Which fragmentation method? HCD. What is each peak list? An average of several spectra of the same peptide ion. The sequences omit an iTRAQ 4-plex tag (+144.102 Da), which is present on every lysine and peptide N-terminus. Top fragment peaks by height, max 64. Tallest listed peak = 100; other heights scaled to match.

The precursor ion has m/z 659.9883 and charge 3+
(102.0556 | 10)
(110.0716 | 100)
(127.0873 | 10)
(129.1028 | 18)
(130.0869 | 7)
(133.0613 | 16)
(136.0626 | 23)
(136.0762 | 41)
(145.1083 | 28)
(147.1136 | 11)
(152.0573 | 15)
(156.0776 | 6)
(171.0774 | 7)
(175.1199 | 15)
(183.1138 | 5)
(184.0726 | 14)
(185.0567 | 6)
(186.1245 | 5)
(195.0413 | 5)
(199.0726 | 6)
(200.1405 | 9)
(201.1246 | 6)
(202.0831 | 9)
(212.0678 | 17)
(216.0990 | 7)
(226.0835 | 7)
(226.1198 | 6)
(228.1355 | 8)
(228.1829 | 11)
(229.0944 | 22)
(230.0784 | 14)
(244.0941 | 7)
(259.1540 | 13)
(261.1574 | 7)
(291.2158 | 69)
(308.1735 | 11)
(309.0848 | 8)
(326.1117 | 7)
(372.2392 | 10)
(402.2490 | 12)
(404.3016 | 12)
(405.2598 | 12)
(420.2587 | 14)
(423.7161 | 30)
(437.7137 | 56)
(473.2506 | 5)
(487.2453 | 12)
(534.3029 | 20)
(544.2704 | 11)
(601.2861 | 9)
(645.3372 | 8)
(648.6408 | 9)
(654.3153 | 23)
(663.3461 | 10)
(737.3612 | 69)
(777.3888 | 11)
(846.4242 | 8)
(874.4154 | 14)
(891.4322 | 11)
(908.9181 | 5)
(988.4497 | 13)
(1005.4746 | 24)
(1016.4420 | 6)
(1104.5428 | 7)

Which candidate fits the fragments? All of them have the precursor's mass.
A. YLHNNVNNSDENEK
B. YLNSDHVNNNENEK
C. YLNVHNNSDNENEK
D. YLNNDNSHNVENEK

Answer: B
Per candidate, the matched b and y ions number 5 for A, 15 for B, 7 for C and 5 for D.

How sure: 99%
Ion assignments: {"102.06": "imm. E", "110.07": "imm. H", "136.08": "imm. Y", "145.11": "tag ion", "184.07": "int(NS-18)", "200.14": "int(LN-28)", "202.08": "int(NS)", "216.10": "int(NE-28)", "226.08": "int(NE-18)", "228.14": "int(LN)", "229.09": "int(NN)", "244.09": "int(NE)", "291.22": "y(1)", "308.17": "b(1)", "402.25": "y(2)-18", "420.26": "y(2)", "437.71": "b(6)(2+)", "487.25": "b(7)(2+)", "534.30": "y(3)", "544.27": "b(8)(2+)", "601.29": "b(9)(2+)", "645.34": "y(4)-18", "654.32": "p-17(3+)", "663.35": "y(4)", "737.36": "b(5)", "777.39": "y(5)", "846.42": "a(6)", "874.42": "b(6)", "891.43": "y(6)", "988.45": "y(7)-17", "1005.47": "y(7)", "1104.54": "y(8)"}